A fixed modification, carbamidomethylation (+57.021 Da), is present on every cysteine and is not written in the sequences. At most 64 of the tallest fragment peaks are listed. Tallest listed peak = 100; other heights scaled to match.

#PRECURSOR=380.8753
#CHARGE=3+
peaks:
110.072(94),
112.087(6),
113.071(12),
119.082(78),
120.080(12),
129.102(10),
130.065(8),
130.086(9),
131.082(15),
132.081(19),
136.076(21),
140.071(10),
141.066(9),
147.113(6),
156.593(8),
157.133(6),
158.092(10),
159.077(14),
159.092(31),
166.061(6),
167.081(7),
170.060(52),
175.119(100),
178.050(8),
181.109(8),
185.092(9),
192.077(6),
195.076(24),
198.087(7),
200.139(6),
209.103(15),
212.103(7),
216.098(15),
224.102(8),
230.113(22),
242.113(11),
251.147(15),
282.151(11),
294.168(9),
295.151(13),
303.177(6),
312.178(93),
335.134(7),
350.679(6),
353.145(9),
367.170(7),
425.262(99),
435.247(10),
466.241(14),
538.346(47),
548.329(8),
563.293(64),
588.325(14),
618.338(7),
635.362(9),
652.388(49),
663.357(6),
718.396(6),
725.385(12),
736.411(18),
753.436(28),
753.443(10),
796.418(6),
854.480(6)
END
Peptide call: TQGTTNLLHR 99%
Bonds covered: 8 of 9
Precursor neutral mass: 1139.604 Da
Order not fixed by the main ion series: T1-Q2
Peak labels:
110.072,Imm-H
112.087,Imm-R-NH3
131.082,int. GT-CO
141.066,int. GT-H2O
156.593,y(2)++
158.092,y(1)-NH3+
159.077,int. GT
175.119,y(1)+
198.087,int. TN-H2O
212.103,b(2)-H2O+
216.098,int. TN
230.113,b(2)+
294.168,y(2)-H2O+
295.151,y(2)-NH3+
312.178,y(2)+
425.262,y(3)+
538.346,y(4)+
635.362,y(5)-NH3+
652.388,y(5)+
736.411,y(6)-NH3+
753.436,y(6)+
854.480,y(7)+

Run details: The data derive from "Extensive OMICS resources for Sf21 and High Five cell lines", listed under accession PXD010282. The study's record names Spodoptera frugiperda and Trichoplusia ni. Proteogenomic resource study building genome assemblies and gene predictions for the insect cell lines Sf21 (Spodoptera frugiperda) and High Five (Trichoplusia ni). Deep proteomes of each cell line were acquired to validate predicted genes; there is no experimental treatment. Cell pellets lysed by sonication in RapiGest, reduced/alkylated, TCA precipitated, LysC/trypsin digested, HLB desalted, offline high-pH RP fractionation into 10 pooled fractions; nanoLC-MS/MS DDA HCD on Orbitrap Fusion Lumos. Enzymatic digestion was performed using trypsin. Charge deconvolution was applied to those fragments whose charge was readable.